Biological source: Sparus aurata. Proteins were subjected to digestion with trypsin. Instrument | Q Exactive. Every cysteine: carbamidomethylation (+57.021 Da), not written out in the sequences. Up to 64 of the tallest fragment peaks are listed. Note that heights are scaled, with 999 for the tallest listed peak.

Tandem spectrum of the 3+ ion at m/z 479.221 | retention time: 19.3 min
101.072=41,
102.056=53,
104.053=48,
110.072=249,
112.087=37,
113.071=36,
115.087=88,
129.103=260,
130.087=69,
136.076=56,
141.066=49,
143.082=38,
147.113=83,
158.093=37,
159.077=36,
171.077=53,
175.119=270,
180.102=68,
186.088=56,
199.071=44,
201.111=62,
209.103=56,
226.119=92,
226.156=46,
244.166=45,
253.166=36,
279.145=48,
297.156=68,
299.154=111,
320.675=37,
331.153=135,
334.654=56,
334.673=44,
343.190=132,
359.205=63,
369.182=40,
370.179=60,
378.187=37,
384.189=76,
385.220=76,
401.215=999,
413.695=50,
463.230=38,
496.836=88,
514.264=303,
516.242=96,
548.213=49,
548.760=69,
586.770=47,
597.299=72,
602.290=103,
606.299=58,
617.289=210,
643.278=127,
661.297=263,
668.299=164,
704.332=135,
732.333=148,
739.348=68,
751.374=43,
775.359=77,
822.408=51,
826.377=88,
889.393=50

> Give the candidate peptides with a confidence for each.
IRDEM[Oxidation]ASTDPER
Chance of being right: 99%

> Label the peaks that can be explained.
175.119 y1; 401.215 y3; 201.111 y3^2+; 516.242 y4; 617.289 y5; 775.359 y7; 385.220 b3; 514.264 b4; 661.297 b5; 331.153 b5^2+; 732.333 b6; 158.093 y1-17; 384.189 y3-17; 253.166 b2-17; 597.299 b5-64; 141.066 AS-18 internal; 159.077 AS internal; 548.213 RDEM[Oxidation] internal; 102.056 imm(E); 104.053 imm(M); 112.087 imm(R-17)

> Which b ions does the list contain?
b3, b4, b5 and b6.

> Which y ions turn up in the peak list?
y1, y3, y4, y5 and y7.

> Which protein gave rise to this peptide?
Calcium-transporting ATPase (si:dkey-28b4.8, A0A671UYB3), residues 235 to 246.